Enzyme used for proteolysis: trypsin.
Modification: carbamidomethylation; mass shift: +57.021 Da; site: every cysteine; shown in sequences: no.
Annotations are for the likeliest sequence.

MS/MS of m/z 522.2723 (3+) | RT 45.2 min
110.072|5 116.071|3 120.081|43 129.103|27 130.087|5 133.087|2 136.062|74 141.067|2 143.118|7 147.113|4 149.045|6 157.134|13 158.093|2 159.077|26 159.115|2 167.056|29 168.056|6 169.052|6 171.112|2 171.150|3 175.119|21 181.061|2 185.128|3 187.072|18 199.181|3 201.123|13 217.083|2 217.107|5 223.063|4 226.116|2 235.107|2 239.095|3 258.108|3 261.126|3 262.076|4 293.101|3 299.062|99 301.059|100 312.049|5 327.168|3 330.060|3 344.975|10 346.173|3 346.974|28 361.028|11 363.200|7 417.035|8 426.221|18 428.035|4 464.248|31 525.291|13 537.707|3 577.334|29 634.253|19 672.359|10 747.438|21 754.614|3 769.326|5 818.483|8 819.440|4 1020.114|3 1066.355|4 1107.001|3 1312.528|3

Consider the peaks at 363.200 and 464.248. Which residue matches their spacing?
It works out to 101.048, which fits threonine (T) (residue mass 101.048).

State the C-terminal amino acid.
Arginine, i.e. R.

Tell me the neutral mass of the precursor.
Neutral mass: 1563.795 Da; formula: (m/z − 1.00728) × 3.

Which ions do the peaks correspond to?
- 175.119: y1 +R
- 363.200: y3 +ST
- 464.248: y4 +T
- 577.334: y5 +L
- 747.438: y7 +GI
- 818.483: y8 +A
- 634.253: b5
- 158.093: y1-NH3
- 346.173: y3-NH3

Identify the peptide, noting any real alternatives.
M[+15.9949]KENDIAGILTSTR (99%)

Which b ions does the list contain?
b5.

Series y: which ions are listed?
y1, y3, y4, y5, y7 and y8.